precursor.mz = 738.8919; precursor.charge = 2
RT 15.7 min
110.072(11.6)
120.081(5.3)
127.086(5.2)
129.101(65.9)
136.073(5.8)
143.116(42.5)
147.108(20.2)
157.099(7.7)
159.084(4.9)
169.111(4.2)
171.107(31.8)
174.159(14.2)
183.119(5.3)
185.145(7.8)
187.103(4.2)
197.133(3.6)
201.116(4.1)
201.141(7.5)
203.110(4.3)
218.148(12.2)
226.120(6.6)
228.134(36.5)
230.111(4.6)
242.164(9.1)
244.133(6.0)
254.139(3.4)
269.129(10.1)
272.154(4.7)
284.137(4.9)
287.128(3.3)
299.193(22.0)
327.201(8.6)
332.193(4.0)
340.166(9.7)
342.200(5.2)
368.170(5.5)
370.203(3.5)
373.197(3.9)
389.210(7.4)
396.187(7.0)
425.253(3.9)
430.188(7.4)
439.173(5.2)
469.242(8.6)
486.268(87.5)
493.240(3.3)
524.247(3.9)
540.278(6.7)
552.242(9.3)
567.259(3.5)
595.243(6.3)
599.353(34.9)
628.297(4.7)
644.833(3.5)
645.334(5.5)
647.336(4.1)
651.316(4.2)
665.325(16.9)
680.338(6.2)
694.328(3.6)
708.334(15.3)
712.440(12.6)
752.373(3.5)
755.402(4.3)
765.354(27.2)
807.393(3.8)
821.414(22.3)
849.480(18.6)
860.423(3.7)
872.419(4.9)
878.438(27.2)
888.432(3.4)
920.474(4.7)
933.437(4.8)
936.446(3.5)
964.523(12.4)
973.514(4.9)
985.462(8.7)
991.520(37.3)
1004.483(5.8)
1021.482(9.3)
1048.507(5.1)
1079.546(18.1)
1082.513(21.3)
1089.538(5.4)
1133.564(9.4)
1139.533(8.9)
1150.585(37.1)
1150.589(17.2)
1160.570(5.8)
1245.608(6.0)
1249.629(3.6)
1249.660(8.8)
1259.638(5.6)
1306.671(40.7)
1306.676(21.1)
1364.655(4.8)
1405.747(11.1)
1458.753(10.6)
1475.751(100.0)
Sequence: AVGVADDHILPGNAK (99%)
Modifications: none | Formula: C64H105N19O21 | Error: -2.7 ppm | Cleavages seen: 13 of 14 | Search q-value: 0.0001 | Precursor neutral mass: 1475.769 Da
Ions assigned: 110.072 Imm-H; 129.101 y1-H2O; 143.116 a2; 157.099 internal-VG; 218.148 y2; 228.134 b3; 327.201 b4; 332.193 y3; 389.210 y4; 425.253 y8^2; 469.242 y5-NH3; 486.268 y5; 540.278 y10^2; 599.353 y6; 628.297 b7; 644.833 y13-H2O^2; 645.334 y13-NH3^2; 712.440 y7; 765.354 b8; 860.423 b9-H2O; 878.438 b9; 964.523 y9; 973.514 b10-H2O; 991.520 b10; 1079.546 y10; 1133.564 y11-NH3; 1150.585 y11; 1249.660 y12; 1259.638 b13; 1306.676 y13; 1405.747 y14

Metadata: Digestion protease: trypsin.